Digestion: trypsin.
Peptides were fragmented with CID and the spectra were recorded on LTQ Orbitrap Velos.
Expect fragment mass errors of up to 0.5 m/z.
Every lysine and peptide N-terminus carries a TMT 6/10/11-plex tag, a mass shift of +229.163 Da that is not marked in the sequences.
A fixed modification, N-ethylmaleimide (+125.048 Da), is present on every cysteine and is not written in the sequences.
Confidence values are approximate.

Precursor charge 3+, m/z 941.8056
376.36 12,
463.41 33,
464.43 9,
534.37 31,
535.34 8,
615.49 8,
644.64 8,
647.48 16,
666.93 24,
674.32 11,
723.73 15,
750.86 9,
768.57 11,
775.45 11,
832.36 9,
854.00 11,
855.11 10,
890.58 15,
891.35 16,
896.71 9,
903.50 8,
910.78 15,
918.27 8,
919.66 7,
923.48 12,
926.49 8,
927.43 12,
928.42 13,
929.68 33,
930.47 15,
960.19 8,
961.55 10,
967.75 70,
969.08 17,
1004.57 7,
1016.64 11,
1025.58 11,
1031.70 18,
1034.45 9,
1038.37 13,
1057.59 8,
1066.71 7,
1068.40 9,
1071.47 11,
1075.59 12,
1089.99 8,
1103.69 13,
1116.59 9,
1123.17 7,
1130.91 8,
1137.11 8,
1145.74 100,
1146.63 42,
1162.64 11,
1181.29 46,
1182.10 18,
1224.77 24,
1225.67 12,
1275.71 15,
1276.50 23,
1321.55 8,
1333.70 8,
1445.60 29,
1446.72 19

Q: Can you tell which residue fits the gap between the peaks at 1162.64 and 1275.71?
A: For a gap of 113.07, the match is leucine or isoleucine (L/I), with residue mass 113.08.

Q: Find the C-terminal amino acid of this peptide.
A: Residue: lysine (K).

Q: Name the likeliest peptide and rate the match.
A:
#1 ISQMCNMLGLGDMNADQLASK (0.99)

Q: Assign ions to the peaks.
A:
1145.74	b18²⁺
967.75	b15²⁺
1181.29	b19²⁺
463.41	y2
534.37	y3
1224.77	b20²⁺
647.48	y4
1275.71	b8
723.73	b10²⁺
890.58	y6
1075.59	y8
376.36	y1
1162.64	b7
961.55	y7
1068.40	y17²⁺
464.43	y2+i
535.34	y3+i
1057.59	y8-H2O

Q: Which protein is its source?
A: ATPase GET3 (Get3, O54984), residues 201 to 221.

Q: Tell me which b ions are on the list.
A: b7, b8, b10, b15, b18, b19 and b20.

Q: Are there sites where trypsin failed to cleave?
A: No missed cleavages.